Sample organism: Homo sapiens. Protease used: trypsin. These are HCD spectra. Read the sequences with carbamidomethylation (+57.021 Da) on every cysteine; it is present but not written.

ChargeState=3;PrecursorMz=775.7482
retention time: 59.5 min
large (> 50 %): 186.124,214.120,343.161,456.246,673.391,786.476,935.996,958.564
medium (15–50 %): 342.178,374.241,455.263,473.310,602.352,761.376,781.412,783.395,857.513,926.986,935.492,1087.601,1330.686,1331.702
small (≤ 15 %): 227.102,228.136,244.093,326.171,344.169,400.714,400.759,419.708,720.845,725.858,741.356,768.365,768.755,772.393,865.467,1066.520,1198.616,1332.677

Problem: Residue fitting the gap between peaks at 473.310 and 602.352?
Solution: Gap 129.042: glutamate (E), residue mass 129.043.

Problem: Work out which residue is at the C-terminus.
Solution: Lysine, K.

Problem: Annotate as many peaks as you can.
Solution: {"y(3) +NLK": 374.241, "y(4) +V": 473.310, "y(5) +E": 602.352, "y(6) +A": 673.391, "y(7) +L": 786.476, "y(8) +A": 857.513, "y(9) +T": 958.564, "y(10) +E": 1087.601, "y(12) +NE": 1330.686, "y(17)++": 935.492, "b(2) +NV": 214.120, "b(3) +Q[+0.9840]": 343.161, "b(4) +L": 456.246, "b(7) +PEV": 781.412, "y(17)-NH3++": 926.986, "a(2)": 186.124, "int PE": 227.102, "int IN": 228.136, "int NE": 244.093, "int PEV": 326.171, "y(17)++ isotope": 935.996}

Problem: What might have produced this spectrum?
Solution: NVQ[+0.9840]LPEVTINEETALAEVNLK
Certainty: 90%
Close rivals: N[+0.9840]VQLPEVTINEETALAEVNLK (5%)

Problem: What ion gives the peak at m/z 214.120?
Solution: It is b(2) at m/z 214.120: the first 2 residues (NV), charge 1+.

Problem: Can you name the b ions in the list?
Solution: b2, b3, b4 and b7.

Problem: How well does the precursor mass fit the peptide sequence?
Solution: From the calculated m/z, 775.7443, an error of +5.0 ppm follows.